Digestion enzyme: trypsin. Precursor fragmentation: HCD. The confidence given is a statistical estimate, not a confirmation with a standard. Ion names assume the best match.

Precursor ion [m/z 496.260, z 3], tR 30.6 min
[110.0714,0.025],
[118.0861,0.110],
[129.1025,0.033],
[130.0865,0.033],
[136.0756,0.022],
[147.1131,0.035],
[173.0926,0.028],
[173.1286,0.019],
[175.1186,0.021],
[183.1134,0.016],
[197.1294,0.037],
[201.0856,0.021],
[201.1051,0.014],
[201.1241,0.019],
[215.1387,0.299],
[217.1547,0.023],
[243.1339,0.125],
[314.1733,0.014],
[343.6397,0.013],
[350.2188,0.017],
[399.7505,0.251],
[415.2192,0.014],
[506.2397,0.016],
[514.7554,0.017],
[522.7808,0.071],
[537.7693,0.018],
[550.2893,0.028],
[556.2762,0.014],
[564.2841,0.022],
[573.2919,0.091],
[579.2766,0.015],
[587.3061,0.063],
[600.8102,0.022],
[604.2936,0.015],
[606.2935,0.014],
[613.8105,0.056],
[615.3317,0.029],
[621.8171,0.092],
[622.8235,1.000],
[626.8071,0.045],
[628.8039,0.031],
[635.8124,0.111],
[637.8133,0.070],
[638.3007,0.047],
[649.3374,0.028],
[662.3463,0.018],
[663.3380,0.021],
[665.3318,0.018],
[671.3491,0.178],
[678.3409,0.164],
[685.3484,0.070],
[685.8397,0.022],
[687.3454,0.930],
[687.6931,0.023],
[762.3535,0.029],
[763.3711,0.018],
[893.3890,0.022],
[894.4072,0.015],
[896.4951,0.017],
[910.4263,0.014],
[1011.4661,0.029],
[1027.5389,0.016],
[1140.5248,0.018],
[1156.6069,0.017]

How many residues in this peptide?
13 residues in total.

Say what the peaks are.
118.09	y1 +V
217.15	y2 +V
399.75	y7^2
522.78	y9^2 +MD
587.31	y10^2 +E
622.82	y11^2 +A
687.35	y12^2 +E
243.13	b2 +LE
314.17	b3 +A
635.81	b11^2
685.35	b12^2 +V
896.50	y8-17
1027.54	y9-17
678.34	y12-18^2
626.81	b11-18^2
215.14	a2
173.09	int AT
173.13	int TV-28
183.11	int TV-18
201.09	int EA
201.12	int TV

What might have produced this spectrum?
LEAEMDRRPATVV
Confidence in the match: very high, 99%
Other candidates: n/a